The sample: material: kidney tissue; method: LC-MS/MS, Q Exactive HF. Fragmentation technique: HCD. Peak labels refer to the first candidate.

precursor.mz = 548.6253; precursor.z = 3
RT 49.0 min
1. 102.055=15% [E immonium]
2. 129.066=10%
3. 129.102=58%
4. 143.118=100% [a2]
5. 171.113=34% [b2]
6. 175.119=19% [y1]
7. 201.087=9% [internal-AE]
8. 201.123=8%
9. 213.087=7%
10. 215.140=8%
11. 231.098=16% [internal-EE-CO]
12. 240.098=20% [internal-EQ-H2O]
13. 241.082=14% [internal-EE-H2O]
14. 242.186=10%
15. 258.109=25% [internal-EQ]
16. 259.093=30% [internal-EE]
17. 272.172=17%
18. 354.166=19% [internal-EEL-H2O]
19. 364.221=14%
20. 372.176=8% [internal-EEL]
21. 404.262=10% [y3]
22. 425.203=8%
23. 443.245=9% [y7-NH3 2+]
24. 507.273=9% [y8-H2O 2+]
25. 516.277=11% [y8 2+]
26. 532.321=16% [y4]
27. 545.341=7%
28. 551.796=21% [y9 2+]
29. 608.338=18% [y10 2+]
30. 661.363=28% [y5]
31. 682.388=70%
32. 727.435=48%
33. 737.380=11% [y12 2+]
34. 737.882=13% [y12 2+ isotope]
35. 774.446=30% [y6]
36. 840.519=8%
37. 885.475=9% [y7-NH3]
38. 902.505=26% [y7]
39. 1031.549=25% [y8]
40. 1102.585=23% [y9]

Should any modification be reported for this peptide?
Modifications to report: none.

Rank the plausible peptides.
* AVEELAEQLEQTKR [0.99]

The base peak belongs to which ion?
Ion a2 is the peak at m/z 143.118: the first 2 residues (AV), charge 1+, minus CO.

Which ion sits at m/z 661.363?
It is y5 at m/z 661.363: the last 5 residues (EQTKR), charge 1+.